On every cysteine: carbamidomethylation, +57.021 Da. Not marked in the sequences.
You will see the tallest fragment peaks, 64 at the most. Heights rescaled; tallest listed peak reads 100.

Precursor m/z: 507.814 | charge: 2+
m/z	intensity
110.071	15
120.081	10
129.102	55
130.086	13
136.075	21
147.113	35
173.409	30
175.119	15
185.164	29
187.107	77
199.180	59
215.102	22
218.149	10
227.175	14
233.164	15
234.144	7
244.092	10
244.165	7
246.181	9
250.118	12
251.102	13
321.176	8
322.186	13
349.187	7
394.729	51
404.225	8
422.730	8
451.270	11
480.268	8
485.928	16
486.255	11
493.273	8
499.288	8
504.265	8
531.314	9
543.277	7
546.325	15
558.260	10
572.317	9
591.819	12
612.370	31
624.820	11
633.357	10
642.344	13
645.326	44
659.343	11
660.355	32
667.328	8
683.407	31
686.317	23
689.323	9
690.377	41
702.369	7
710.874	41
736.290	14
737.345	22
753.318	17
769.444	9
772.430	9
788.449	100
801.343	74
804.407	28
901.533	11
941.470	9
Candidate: LIKEGDIVK [50%]; or ILKEGDLVK [50%]
Precursor neutral mass: 1013.613 Da
Assigned peaks (best match):
147.113 y1
246.181 y2
531.314 y5
660.355 y6
788.449 y7
394.729 y7^2+
901.533 y8
451.270 y8^2+
227.175 b2
769.444 b7
129.102 y1-H2O
130.086 y1-NH3
642.344 y6-H2O
234.144 b4-NH3^2+
199.180 a2

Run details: Biological source: Homo sapiens. Proteins were subjected to digestion with trypsin. Instrument = Orbitrap Fusion; fragmentation = HCD.